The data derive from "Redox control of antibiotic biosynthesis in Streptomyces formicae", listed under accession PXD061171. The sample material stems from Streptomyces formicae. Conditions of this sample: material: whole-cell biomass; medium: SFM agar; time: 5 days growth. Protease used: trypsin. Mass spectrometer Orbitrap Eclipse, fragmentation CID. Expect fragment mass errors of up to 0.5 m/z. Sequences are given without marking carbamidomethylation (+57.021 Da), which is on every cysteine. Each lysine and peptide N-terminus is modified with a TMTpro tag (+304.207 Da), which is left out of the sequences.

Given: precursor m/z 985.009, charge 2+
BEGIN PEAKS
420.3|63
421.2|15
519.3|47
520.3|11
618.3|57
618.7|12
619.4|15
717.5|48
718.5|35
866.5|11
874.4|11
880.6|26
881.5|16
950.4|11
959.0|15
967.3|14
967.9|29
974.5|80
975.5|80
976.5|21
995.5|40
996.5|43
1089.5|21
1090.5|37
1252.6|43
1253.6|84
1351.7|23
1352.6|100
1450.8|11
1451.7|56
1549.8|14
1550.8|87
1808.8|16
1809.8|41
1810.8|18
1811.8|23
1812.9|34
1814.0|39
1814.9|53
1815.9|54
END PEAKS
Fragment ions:
974.5 → y9
1089.5 → y10 +D
1252.6 → y11 +Y
1351.7 → y12 +V
1450.8 → y13 +V
1549.8 → y14 +V
420.3 → b1 +D
519.3 → b2 +V
618.3 → b3 +V
717.5 → b4 +V
880.6 → b5 +Y
995.5 → b6 +D
421.2 → b1 M+1
520.3 → b2 M+1
881.5 → b5 M+1
Rank 1: DVVVYDTGQNWAAAR
Probability correct: 90%
Not ruled out: none in contention
From protein: Thiosulfate sulfurtransferase, rhodanese (KY5_5983, A0A291QH16)
Organism: Streptomyces formicae
Precursor neutral mass: 1968.003 Da